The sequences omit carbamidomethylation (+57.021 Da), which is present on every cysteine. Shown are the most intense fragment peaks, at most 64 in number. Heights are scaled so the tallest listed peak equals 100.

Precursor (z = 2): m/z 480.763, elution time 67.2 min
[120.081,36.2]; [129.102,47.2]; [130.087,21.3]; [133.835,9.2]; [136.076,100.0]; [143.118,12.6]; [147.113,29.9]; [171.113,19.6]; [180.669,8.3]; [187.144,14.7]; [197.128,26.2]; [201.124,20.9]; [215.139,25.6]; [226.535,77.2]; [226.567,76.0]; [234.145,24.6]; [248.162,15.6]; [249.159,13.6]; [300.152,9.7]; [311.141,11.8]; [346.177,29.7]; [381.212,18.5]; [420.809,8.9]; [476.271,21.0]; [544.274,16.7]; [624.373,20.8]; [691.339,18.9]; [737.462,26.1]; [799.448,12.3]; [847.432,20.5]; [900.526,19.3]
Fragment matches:
m/z 147.11: y1
m/z 234.15: y2
m/z 381.21: y3
m/z 544.27: y4
m/z 691.34: y5
m/z 346.18: y5 2+
m/z 847.43: y7
m/z 171.11: b2
m/z 129.10: y1-H2O
m/z 130.09: y1-NH3
m/z 143.12: a2
m/z 311.14: internal-FY
m/z 120.08: F immonium
m/z 136.08: Y immonium
Peptide call: LGVFYFSK
Reliability: very strong, 99%
Runners-up: -
Modifications: none
Formula: C49H69N9O11
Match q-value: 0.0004

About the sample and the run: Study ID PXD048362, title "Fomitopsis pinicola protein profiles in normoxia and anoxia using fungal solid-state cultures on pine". The sample derives from Fomitopsis pinicola. Peptides were produced with trypsin as the protease. Data were collected on Orbitrap Exploris 480.